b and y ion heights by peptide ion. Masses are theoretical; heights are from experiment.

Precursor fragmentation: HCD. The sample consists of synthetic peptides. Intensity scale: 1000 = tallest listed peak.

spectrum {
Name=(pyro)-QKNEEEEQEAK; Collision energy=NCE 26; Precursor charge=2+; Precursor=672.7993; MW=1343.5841
m/z        rel_int    annotation
147.113    450        y1
218.150    910        y2
240.134    1000       b2
347.193    300        y3
354.177    320        b3
475.251    410        y4
483.220    500        b4
499.707    20         b8++
553.236    100        y9++
564.228    50         b9++
599.747    20         b10++
604.294    600        y5
612.262    370        b5
617.283    40         y10++
733.336    890        y6
741.305    230        b6
862.379    840        y7
870.348    170        b7
991.421    480        y8
998.406    130        b8
1105.464   720        y9
1127.449   330        b9
1198.486   210        b10
}

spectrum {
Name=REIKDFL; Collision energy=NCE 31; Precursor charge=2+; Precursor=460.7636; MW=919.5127
m/z        rel_int    annotation
132.102    110        y1
279.170    240        y2
286.151    110        b2
321.682    420        b5++
395.216    450        b6++
399.235    180        b3
522.292    40         y4
527.330    420        b4
642.357    1000       b5
789.425    130        b6
}

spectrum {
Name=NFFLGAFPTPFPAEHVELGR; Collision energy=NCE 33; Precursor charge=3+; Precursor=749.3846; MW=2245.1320
m/z        rel_int    annotation
175.119    40         y1
232.140    60         y2
262.119    530        b2
345.224    110        y3
355.701    20         y6++
409.187    1000       b3
420.222    30         y7++
455.741    20         y8++
474.267    100        y4
504.267    1000       y9++
522.271    20         b4
573.336    90         y5
577.801    150        y10++
579.293    20         b5
626.328    760        y11++
650.330    60         b6
676.852    150        y12++
710.394    210        y6
725.378    310        y13++
797.398    20         b7
798.912    180        y14++
839.437    70         y7
862.941    40         y16++
910.474    100        y8
919.483    30         y17++
993.018    20         y18++
1007.527   890        y9
1154.595   110        y10
1251.648   550        y11
1352.696   90         y12
1449.749   200        y13
}

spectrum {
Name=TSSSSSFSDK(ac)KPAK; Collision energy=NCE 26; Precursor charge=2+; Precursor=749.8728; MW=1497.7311
m/z        rel_int    annotation
147.113    180        y1
189.087    150        b2
218.150    40         y2
315.203    900        y3
363.151    50         b4
443.298    200        y4
525.285    50         y9++
568.801    140        y10++
612.317    460        y11++
613.403    450        y5
655.833    1000       y12++
684.284    30         b7
699.349    370        y13++
728.430    170        y6
815.462    670        y7
886.342    150        b9
962.531    540        y8
1049.563   540        y9
1056.448   100        b10
1136.595   370        y10
1184.543   230        b11
1223.627   250        y11
1310.659   260        y12
1352.633   140        b13
}

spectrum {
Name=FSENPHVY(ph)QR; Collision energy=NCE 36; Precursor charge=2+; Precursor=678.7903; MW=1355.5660
m/z        rel_int    annotation
175.119    280        y1
303.178    30         y2
364.150    30         b3
391.671    650        y5++
440.197    810        y6++
478.193    70         b4
497.219    80         y7++
546.207    470        y3
561.740    30         y8++
605.256    140        y9++
645.276    720        y4
782.335    370        y5
879.387    1000       y6
993.430    100        y7
}